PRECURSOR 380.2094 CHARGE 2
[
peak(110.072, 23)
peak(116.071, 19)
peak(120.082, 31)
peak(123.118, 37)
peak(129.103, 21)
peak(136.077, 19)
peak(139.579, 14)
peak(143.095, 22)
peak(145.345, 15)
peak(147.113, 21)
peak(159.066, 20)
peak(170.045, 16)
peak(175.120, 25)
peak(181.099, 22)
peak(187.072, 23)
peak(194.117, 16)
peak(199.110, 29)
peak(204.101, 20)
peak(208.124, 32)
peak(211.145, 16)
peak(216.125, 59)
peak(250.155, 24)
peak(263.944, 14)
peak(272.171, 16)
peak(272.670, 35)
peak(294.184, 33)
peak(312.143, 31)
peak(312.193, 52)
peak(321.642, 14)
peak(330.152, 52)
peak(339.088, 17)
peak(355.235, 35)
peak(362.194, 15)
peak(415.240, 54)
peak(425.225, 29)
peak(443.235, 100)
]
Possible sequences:
#1 IPTMLNA, probability 85%
#2 anything else, probability 15%
Mods: none | Chemical formula: C33H58N8O10S | Theoretical neutral mass: 758.3997 Da | Precursor mass error: +6.0 ppm | Share of listed intensity explained: 32% | Backbone bonds with an ion: 4 of 6 | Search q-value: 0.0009 | Source protein: Mitochondrial inner membrane i-AAA protease supercomplex subunit YME1 (YME1, P32795) | Position in protein: 741-747 | Organism: Saccharomyces cerevisiae | Residues the ladder does not order: I1-P2, N6-A7
Ions assigned: 187.072 -> y2-NH3 | 204.101 -> y2 | 211.145 -> b2 | 294.184 -> b3-H2O | 312.193 -> b3 | 415.240 -> a4 | 425.225 -> b4-H2O | 443.235 -> b4

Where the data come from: The analysed material came from Saccharomyces cerevisiae. The study screens AMPylated (and phosphorylated) proteins in yeast mitochondria from wild-type cells and cells lacking the SelO-family AMPylase Fmp40. Percoll-purified mitochondria from both strains were analysed label-free, alongside Trx3-myc pull-downs from both backgrounds. A role for Atp16 serine 29 modification in ATP synthase coupling was then tested with point mutants. Proteins were cut into peptides with trypsin. Note that fragmentation was by HCD.